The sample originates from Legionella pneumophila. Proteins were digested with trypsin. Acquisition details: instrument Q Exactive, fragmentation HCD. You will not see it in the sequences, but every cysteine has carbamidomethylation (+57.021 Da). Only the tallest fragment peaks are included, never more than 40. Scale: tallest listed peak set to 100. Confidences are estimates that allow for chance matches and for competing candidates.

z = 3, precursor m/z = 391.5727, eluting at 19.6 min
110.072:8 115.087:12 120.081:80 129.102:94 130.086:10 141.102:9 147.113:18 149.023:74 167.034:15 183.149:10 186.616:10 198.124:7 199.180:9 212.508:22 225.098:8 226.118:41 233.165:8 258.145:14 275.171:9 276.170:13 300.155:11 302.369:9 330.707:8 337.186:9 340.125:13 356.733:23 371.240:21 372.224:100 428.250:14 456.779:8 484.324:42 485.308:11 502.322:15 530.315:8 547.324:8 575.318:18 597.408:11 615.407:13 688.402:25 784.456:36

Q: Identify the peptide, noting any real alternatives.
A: IFKGEILPQK (99%)

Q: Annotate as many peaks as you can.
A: 120.081 (F immonium) | 129.102 (y1-H2O) | 130.086 (y1-NH3) | 147.113 (y1) | 186.616 (y3^2+) | 198.124 (int. PQ-CO) | 226.118 (int. PQ) | 233.165 (a2) | 258.145 (y2-NH3) | 275.171 (y2) | 276.170 (int. FK) | 300.155 (int. GEI) | 371.240 (b3-H2O) | 372.224 (y3) | 428.250 (int. KGEI) | 456.779 (y8^2+) | 485.308 (y4) | 530.315 (y9^2+) | 547.324 (a5) | 575.318 (b5) | 688.402 (b6) | 784.456 (y7)

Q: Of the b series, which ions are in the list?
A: b5 and b6.